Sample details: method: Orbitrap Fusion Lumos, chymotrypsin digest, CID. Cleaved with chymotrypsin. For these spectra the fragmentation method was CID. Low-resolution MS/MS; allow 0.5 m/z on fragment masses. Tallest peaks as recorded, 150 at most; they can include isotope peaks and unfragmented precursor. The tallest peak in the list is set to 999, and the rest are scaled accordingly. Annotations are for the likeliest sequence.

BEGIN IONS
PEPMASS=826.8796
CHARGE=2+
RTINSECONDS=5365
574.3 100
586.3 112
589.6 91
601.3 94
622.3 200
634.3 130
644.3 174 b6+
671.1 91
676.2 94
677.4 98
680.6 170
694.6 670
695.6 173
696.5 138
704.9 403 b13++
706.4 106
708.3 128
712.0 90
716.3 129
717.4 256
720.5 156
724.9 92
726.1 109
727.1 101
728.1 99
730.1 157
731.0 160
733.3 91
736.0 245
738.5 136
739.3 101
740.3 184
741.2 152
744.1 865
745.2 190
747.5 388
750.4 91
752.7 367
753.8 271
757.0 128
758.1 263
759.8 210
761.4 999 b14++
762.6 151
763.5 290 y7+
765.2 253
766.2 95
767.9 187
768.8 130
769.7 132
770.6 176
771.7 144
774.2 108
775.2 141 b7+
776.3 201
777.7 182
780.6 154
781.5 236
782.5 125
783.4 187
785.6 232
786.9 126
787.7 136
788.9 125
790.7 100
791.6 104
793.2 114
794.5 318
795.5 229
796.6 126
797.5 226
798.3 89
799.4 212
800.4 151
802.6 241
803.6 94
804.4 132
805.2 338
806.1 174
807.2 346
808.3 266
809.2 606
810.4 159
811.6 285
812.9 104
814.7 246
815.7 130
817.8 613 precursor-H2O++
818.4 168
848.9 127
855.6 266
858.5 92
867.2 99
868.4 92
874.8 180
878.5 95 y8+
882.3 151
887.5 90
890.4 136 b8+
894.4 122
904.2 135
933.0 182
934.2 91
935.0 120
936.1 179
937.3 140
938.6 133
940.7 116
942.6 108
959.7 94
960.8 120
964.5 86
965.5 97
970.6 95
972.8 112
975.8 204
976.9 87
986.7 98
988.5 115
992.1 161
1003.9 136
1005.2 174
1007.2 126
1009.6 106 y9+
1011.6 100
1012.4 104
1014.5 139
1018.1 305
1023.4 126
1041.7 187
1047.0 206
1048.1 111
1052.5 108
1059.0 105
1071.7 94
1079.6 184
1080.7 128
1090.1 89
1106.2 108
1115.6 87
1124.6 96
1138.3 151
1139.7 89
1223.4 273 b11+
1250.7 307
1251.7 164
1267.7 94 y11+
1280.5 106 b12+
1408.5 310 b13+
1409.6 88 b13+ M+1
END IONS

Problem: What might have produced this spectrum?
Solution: GDNVEEMDSM(+15.99)VGKIL (fairly confident, 90%)